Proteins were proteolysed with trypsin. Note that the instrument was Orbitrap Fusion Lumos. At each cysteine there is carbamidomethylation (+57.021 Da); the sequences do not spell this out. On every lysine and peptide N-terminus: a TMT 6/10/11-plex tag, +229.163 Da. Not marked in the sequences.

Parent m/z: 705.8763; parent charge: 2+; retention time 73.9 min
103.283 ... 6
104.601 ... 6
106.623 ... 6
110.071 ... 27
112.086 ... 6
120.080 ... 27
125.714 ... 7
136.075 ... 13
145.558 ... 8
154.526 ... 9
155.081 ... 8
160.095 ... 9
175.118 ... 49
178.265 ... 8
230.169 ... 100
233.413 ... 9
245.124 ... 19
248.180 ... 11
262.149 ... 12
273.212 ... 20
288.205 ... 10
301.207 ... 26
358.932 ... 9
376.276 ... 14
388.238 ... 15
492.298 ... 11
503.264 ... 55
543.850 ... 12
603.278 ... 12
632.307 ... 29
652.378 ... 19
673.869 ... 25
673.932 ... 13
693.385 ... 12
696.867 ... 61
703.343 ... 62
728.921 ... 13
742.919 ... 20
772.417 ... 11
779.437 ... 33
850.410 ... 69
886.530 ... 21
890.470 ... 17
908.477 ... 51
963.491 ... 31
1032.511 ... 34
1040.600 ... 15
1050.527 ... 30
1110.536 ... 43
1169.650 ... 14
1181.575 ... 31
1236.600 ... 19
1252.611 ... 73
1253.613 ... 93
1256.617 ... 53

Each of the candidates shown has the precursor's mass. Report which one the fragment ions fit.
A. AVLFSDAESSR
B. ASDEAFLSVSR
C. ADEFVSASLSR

B
The number of matched b and y ions is 4 for A, 13 for B and 4 for C.

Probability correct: 0.99
What each peak is: 230.17 is cleaved tag, 850.41 is b6, 703.34 is b5, 696.87 is prec-18^2, 503.26 is b3, 908.48 is y8, 175.12 is y1, 1110.54 is y10, 1032.51 is b8-18, 779.44 is y7, 963.49 is b7, 1050.53 is b8, 632.31 is b4, 120.08 is F immonium, 301.21 is b1, 273.21 is a1, 245.12 is y2-17, 890.47 is y8-18, 388.24 is b2, 262.15 is y2, 112.09 is R-17 immonium